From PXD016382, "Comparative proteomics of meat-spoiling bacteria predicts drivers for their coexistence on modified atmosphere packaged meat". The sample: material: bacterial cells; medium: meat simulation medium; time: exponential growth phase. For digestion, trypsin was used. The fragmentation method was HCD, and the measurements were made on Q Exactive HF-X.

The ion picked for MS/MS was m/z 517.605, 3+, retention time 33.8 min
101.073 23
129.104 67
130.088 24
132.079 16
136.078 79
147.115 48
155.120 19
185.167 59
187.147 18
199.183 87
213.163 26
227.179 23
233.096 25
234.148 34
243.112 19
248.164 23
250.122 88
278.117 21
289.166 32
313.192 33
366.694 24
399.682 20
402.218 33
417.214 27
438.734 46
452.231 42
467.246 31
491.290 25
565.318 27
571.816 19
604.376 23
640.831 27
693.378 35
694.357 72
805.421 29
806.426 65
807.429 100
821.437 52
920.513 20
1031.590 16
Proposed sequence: NYNQANEIIKESK
Probability correct: 0.99
Could also be: nothing close
Modifications: none
Explained intensity: 31%
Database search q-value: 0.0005
Neutral mass: 1549.793 Da
Ions assigned:
147.115  y1
234.148  y2
491.290  y4
604.376  y5
1031.590  y9
278.117  b2
129.104  y1-H2O
130.088  y1-NH3
571.816  y10-NH3++
250.122  a2
101.073  imm Q
136.078  imm Y
Further peaks fit a co-eluting peptide: IVQQIYGGR/2 at m/z 517.30, with b2 213.163, y3 289.166, y4 452.231, y5 565.318, y6 693.378, y7 821.437, y8 920.513